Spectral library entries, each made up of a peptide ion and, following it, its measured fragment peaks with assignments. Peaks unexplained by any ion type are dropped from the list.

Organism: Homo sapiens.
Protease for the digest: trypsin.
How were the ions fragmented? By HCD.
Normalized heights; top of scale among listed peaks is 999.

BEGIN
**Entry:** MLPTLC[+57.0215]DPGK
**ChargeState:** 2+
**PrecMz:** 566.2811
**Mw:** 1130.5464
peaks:
> 129.102   290 y1-H2O
> 130.086   54 y1-NH3
> 147.113   129 y1
> 171.113   160 int(PT-CO)
> 181.097   71 int(PT-H2O)
> 199.107   159 int(PT)
> 204.134   165 y2
> 217.137   753 a2
> 245.131   94 b2
> 276.063   59 int(C[+57.0215]D)
> 283.176   49 y3-H2O
> 294.181   97 int(LPT-H2O)
> 301.187   999 y3
> 312.191   54 int(LPT)
> 389.148   91 int(LC[+57.0215]D)
> 416.213   55 y4
> 444.217   142 y8++
> 490.193   47 int(TLC[+57.0215]D)
> 576.242   139 y5
> 587.249   496 int(PTLC[+57.0215]D)
> 689.327   204 y6
> 790.374   349 y7
> 869.415   42 y8-H2O
> 887.428   419 y8
END
Est. probability: 99%